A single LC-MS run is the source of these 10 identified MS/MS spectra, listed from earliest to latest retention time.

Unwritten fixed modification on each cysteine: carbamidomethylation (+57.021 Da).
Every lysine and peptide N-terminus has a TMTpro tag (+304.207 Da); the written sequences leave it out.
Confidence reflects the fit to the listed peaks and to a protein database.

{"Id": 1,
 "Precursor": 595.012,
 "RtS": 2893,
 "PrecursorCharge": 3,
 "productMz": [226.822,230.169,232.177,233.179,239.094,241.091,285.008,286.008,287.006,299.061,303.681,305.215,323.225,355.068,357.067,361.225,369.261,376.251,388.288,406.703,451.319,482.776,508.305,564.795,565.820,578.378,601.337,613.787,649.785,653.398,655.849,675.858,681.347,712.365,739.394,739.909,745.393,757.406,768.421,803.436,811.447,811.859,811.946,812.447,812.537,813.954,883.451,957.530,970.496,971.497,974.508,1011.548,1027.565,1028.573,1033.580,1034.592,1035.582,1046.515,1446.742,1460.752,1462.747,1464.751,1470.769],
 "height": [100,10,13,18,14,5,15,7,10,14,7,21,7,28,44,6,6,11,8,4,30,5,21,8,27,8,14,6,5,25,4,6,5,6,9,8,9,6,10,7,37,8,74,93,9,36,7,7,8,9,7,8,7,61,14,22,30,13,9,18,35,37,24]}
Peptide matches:
1. KYDDAMK (confidence 0.90)
Neutral mass: 1782.014 Da | Order not fixed by the main ion series: none
Fragment matches:
305.215,cleaved tag
369.261,b1++
451.319,y1+
508.305,b3++
565.820,b4++
601.337,b5++
653.398,y3+
768.421,y4+
883.451,y5+
1046.515,y6+

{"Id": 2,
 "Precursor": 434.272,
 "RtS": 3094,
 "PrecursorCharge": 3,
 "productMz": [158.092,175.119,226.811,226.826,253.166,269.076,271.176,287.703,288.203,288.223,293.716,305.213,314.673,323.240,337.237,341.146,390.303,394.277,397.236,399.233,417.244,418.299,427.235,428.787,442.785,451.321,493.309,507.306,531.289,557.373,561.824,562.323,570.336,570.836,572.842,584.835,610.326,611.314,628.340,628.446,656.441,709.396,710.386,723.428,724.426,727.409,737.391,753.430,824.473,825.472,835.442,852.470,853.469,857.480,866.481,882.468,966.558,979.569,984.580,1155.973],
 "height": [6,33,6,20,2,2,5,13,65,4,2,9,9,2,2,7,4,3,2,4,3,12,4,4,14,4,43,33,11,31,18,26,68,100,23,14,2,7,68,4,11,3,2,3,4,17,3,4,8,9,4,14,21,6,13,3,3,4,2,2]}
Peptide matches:
1. LRVPNEIR (confidence 0.99)
Neutral mass: 1299.794 Da | Order not fixed by the main ion series: none
Fragment matches:
158.092,y1-NH3+
175.119,y1+
271.176,y2-NH3+
287.703,b2++
288.203,y2+
305.213,cleaved tag
314.673,y5++
337.237,b3++
341.146,internal-PNE
390.303,a1+
399.233,y3-H2O+
417.244,y3+
418.299,b1+
442.785,b5++
507.306,b6++
531.289,y4+
557.373,b2-NH3+
610.326,y5-H2O+
611.314,y5-NH3+
628.340,y5+
656.441,b3-NH3+
709.396,y6-H2O+
710.386,y6-NH3+
727.409,y6+
866.481,y7-NH3+

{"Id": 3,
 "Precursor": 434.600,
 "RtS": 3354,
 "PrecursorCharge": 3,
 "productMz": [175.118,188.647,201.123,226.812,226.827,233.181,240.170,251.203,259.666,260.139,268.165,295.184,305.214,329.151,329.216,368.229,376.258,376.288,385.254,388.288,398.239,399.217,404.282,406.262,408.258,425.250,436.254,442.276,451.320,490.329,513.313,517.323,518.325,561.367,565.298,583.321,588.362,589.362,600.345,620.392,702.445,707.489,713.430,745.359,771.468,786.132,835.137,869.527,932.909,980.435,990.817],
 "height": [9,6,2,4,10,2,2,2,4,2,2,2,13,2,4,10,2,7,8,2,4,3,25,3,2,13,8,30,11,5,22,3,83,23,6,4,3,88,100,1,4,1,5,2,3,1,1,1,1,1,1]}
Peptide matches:
1. VNAISAGPIR (confidence 0.99)
Neutral mass: 1300.778 Da | Order not fixed by the main ion series: P8-I9
Fragment matches:
175.118,y1+
201.123,internal-IS
268.165,internal-GPI
305.214,cleaved tag
368.229,y3-NH3+
376.288,a1+
385.254,y3+
404.282,b1+
425.250,y4-NH3+
442.276,y4+
490.329,a2+
513.313,y5+
518.325,b2+
561.367,a3+
583.321,y6-NH3+
589.362,b3+
600.345,y6+
702.445,b4+
713.430,y7+
771.468,b5-H2O+

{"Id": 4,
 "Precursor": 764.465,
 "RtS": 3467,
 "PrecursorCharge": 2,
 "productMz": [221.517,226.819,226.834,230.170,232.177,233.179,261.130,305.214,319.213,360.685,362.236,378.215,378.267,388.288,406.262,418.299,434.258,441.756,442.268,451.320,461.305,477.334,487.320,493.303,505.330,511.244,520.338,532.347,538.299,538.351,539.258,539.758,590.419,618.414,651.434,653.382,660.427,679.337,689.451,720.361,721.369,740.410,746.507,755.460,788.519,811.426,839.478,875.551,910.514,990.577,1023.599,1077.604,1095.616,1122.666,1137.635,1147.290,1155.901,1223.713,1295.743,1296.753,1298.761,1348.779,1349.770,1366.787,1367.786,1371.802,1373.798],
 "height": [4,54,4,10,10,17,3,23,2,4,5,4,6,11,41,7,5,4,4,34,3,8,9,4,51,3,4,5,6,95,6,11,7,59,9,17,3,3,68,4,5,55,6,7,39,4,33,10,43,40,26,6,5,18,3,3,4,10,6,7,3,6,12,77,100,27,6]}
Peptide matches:
1. TVLAVSDSK (confidence 0.99)
Neutral mass: 1526.915 Da | Order not fixed by the main ion series: none
Fragment matches:
305.214,cleaved tag
378.267,a1+
406.262,b1+
451.320,y1+
477.334,a2+
487.320,b2-H2O+
505.330,b2+
520.338,y2-H2O+
538.351,y2+
590.419,a3+
618.414,b3+
653.382,y3+
689.451,b4+
740.410,y4+
755.460,precursor-H2O++
788.519,b5+
839.478,y5+
875.551,b6+
910.514,y6+
990.577,b7+
1023.599,y7+
1077.604,b8+
1122.666,y8+

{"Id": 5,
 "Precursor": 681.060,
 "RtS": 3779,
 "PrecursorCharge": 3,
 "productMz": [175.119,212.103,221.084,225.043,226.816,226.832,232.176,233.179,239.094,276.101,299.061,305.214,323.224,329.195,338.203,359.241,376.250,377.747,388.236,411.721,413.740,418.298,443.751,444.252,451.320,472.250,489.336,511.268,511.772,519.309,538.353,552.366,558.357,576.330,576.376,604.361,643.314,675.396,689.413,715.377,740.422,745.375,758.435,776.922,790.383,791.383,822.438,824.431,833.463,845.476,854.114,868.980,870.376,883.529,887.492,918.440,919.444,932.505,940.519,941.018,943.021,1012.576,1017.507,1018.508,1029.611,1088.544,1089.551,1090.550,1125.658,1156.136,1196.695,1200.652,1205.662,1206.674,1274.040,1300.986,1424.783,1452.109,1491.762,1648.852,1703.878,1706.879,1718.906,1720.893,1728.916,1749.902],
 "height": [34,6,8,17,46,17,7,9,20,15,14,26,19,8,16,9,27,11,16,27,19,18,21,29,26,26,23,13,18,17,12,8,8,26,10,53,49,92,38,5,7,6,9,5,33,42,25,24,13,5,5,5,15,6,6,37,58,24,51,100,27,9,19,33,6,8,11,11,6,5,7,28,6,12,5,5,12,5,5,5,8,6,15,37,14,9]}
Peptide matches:
1. ALQNNAIEEFKR (confidence 0.99)
Neutral mass: 2040.158 Da | Order not fixed by the main ion series: F10-K11
Fragment matches:
175.119,y1+
305.214,cleaved tag
376.250,b1+
377.747,y3++
489.336,b2+
776.922,y10++
833.463,y11++
845.476,b5+
883.529,y4+
1012.576,y5+
1029.611,b7+
1125.658,y6+
1196.695,y7+
1424.783,y9+
Further peaks fit a co-eluting peptide: LGEAM[Oxidation]QAVQFGNPAER [z=3] - y4+ 472.250, b3+ 604.361, y6+ 643.314, b4+ 675.396, y7+ 790.383, b5+ 822.438, y8+ 918.440, y9+ 1017.507, y10+ 1088.544

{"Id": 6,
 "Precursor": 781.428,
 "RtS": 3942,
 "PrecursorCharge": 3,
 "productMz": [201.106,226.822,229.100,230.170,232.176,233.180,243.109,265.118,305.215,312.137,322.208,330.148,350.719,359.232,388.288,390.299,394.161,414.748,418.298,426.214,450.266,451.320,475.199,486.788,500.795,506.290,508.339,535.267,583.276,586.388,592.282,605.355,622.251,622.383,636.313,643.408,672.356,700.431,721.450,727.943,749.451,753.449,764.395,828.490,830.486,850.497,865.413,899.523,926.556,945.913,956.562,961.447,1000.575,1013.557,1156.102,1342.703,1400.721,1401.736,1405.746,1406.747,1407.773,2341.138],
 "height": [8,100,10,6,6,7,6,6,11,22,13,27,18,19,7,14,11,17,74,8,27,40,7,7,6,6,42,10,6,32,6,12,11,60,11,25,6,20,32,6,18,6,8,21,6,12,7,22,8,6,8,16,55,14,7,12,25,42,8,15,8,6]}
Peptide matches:
1. LPAGGQATPMTYEVNGK (confidence 0.99)
Neutral mass: 2341.262 Da | Order not fixed by the main ion series: P2-A3, P9-T11
Fragment matches:
201.106,internal-PM-CO
229.100,internal-PM
243.109,internal-GGQ
265.118,internal-TY
305.215,cleaved tag
312.137,internal-TPM-H2O
330.148,internal-TPM
390.299,a1+
394.161,internal-TYE
418.298,b1+
451.320,y1+
508.339,y2+
586.388,b3+
605.355,y3-NH3+
622.251,internal-PMTYE
622.383,y3+
643.408,b4+
700.431,b5+
721.450,y4+
828.490,b6+
850.497,y5+
899.523,b7+
1000.575,b8+
1013.557,y6+
1342.703,y9+

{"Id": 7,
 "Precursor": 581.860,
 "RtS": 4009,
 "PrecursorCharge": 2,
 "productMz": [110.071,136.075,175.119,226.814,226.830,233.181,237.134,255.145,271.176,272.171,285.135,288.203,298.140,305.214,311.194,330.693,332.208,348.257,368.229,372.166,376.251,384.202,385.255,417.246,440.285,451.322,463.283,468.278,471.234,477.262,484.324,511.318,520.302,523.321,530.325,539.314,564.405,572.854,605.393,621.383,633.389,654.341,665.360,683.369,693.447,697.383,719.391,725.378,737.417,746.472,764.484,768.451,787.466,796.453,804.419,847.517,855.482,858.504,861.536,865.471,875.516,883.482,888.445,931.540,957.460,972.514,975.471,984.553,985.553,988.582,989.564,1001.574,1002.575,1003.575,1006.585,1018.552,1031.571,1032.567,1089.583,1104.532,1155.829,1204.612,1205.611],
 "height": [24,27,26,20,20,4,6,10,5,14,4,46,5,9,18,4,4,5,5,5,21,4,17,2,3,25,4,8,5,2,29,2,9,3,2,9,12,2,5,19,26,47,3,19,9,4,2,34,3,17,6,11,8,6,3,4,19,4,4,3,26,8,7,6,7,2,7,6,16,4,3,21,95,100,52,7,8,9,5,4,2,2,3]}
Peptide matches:
1. ASGLLELR (confidence 0.99)
Neutral mass: 1161.705 Da | Order not fixed by the main ion series: none
Fragment matches:
175.119,y1+
271.176,y2-NH3+
288.203,y2+
305.214,cleaved tag
348.257,a1+
376.251,b1+
417.246,y3+
463.283,b2+
520.302,b3+
530.325,y4+
572.854,precursor-H2O++
605.393,a4+
633.389,b4+
746.472,b5+
787.466,y7+
847.517,a6+
875.516,b6+
Further peaks fit a co-eluting peptide: AYDAYSFHVLPR [z=3] - y2+ 272.171, y3+ 385.255, y4+ 484.324, b2+ 539.314, y5+ 621.383, b3+ 654.341, b4+ 725.378, y6+ 768.451, y7+ 855.482, b5+ 888.445, b6+ 975.471, y8+ 1018.552, y9+ 1089.583, y10+ 1204.612

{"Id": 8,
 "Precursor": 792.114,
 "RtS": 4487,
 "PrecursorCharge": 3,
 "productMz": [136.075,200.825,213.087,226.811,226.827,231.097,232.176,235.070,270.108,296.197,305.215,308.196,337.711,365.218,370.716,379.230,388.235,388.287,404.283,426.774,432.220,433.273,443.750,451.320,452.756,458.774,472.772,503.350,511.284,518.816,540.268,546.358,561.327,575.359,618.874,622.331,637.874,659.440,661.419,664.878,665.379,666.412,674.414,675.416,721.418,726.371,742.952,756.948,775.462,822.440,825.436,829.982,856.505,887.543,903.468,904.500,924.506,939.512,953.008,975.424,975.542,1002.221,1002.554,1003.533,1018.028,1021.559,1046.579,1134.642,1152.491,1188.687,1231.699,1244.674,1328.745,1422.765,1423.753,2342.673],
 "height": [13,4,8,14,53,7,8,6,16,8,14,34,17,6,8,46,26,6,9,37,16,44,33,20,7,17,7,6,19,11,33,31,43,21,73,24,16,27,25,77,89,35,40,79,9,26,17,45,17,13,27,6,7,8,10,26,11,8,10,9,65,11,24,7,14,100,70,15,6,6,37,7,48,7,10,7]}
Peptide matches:
1. QQLTEAAPPLPVVSVPHMR (confidence 0.99)
Neutral mass: 2373.320 Da | Order not fixed by the main ion series: S14-V15, P16-R19
Fragment matches:
296.197,internal-PVV
305.215,cleaved tag
308.196,internal-PPL
379.230,internal-APPL
433.273,b1+
511.284,y9++
540.268,y4+
561.327,b2+
664.878,y12++
665.379,y12++ M+1
674.414,b3+
726.371,y6+
775.462,b4+
825.436,y7+
904.500,b5+
924.506,y8+
975.542,b6+
1021.559,y9+
1046.579,b7+
1134.642,y10+
1231.699,y11+
1328.745,y12+

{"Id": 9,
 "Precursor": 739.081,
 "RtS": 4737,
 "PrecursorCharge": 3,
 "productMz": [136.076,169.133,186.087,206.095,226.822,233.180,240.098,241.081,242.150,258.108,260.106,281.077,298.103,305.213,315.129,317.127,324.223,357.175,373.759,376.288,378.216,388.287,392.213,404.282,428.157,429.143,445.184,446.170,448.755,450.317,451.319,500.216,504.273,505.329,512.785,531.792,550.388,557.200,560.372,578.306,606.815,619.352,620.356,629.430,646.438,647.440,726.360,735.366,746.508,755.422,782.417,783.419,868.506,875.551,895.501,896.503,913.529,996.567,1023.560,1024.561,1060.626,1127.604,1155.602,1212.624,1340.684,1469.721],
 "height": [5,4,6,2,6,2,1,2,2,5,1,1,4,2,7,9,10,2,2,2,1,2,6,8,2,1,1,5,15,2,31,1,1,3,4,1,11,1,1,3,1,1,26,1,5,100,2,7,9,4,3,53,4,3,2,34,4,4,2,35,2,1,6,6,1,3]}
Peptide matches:
1. VTDYLQMGQEVPVK (confidence 0.99)
Neutral mass: 2214.221 Da | Order not fixed by the main ion series: none
Fragment matches:
136.076,imm(Y)
186.087,internal-GQ
240.098,internal-QE-H2O
242.150,internal-LQ
258.108,internal-QE
260.106,internal-QM
305.213,cleaved tag
315.129,internal-GQE
317.127,internal-QMG
324.223,y3++
357.175,internal-QEV
373.759,y4++
376.288,a1+
404.282,b1+
445.184,internal-QMGQ
446.170,internal-MGQE
451.319,y1+
505.329,b2+
550.388,y2+
620.356,b3+
629.430,y3-H2O+
647.440,y3+
746.508,y4+
755.422,a4+
783.419,b4+
868.506,a5+
875.551,y5+
896.503,b5+
996.567,a6+
1024.561,b6+
1060.626,y7+
1127.604,a7+
1155.602,b7+
1212.624,b8+
1340.684,b9+
1469.721,b10+

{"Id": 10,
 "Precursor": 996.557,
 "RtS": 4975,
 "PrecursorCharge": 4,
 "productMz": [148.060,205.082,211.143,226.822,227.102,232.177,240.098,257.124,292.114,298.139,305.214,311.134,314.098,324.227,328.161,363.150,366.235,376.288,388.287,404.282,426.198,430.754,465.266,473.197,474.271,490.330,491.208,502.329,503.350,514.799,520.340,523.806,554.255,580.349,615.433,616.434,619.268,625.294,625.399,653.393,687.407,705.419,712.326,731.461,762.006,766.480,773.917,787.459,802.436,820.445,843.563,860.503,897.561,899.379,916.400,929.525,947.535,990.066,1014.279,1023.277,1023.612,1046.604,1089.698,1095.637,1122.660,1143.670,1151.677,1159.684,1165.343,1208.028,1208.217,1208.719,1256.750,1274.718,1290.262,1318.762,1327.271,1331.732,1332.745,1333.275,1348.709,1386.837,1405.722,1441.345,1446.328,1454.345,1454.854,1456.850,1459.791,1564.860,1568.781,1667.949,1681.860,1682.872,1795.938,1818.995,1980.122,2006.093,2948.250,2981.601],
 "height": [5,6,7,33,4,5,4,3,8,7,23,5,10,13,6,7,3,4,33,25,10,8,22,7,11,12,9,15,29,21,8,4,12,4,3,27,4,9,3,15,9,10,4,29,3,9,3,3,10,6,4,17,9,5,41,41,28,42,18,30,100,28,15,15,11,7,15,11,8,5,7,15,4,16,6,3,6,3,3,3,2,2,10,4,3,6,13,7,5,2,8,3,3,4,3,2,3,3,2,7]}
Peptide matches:
1. VVIDESVIDGQSKPLLIYGKPEAQQASGE (confidence 0.99)
Neutral mass: 3982.199 Da | Order not fixed by the main ion series: S12-K13, P14-L16, P21-A23
Fragment matches:
148.060,y1+
205.082,y2+
211.143,internal-PL
227.102,internal-PE
257.124,internal-QQ
292.114,y3+
298.139,internal-PEA
305.214,cleaved tag
324.227,internal-PLL
328.161,internal-AQQ
363.150,y4+
376.288,a1+
404.282,b1+
426.198,internal-PEAQ
473.197,y5-H2O+
490.330,internal-GK
491.208,y5+
502.329,internal-SK-H2O
503.350,b2+
520.340,internal-SK
554.255,internal-PEAQQ
616.434,b3+
619.268,y6+
625.294,internal-PEAQQA
653.393,internal-YGK
705.419,internal-GQSK
731.461,b4+
766.480,internal-IYGK
860.503,b5+
899.379,y9-NH3+
916.400,y9+
929.525,b6-H2O+
947.535,b6+
990.066,b13++
1023.277,b20+++
1023.612,b20+++ M+1
1046.604,b7+
1151.677,b16++
1159.684,b8+
1208.217,b17++
1208.719,b17++ M+1
1274.718,b9+
1331.732,b10+
1332.745,b10+ M+1
1348.709,y10+
1405.722,y11+
1459.791,b11+
1568.781,y12+
1681.860,y13+
1682.872,y13+ M+1

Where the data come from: The protease here was trypsin. Note that the instrument was Orbitrap Fusion Lumos.